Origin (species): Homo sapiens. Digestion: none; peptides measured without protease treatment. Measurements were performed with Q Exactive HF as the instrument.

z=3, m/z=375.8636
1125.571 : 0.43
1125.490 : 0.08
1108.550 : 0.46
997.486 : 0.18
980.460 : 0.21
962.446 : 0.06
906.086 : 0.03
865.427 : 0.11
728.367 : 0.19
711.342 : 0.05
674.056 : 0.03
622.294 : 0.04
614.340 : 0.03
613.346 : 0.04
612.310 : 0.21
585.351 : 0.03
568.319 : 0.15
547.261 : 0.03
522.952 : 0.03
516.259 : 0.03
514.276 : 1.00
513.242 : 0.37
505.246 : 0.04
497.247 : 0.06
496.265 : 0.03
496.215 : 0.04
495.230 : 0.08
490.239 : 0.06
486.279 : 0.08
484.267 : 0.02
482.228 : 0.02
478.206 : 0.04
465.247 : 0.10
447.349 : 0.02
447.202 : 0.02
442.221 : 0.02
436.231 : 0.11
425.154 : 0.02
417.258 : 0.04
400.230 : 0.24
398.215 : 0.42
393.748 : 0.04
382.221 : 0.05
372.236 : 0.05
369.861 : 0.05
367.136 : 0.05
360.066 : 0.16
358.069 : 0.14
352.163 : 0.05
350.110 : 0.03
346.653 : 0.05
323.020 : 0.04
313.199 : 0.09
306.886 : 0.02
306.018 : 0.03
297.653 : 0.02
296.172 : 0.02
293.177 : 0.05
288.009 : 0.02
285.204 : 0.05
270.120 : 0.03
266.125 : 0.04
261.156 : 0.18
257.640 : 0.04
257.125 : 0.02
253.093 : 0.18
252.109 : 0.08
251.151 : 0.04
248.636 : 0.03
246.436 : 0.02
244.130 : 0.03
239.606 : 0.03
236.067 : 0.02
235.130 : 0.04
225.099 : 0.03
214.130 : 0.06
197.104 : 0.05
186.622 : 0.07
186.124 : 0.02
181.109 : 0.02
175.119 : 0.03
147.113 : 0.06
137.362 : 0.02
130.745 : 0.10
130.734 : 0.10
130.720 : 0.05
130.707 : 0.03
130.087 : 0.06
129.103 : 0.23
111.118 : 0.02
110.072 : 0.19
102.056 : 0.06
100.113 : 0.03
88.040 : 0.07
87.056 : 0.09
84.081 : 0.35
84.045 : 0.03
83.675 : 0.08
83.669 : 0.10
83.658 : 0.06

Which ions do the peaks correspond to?
147.113  y1
261.156  y2
398.215  y3
513.242  y4
257.125  y4 2+
612.310  y5
214.130  b2
313.199  b3
400.230  b4
514.276  b5
257.640  b5 2+
613.346  b6
728.367  b7
865.427  b8
490.239  b9 2+
129.103  y1-H2O
130.087  y1-NH3
244.130  y2-NH3
495.230  y4-H2O
496.215  y4-NH3
297.653  y5-H2O 2+
197.104  b2-NH3
296.172  b3-NH3
382.221  b4-H2O
496.265  b5-H2O
497.247  b5-NH3
248.636  b5-H2O 2+
711.342  b7-NH3
962.446  b9-NH3
285.204  a3
372.236  a4
486.279  a5
585.351  a6
369.861  parent-H2O 3+
1125.571  parent
225.099  internal-DH-CO
252.109  internal-HN
253.093  internal-DH
352.163  internal-VDH
367.136  internal-DHN
84.081  K-NH3 immonium
87.056  N immonium
88.040  D immonium
110.072  H immonium

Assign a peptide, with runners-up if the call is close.
GRVSNVDHNK (99%)

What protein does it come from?
Large ribosomal subunit protein uL2m (MRPL2, Q5T653), residues 245 to 254.

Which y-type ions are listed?
y1, y2, y3, y4 and y5.

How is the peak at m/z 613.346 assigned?
The peak at m/z 613.346 is b6: the first 6 residues (GRVSNV), charge 1+.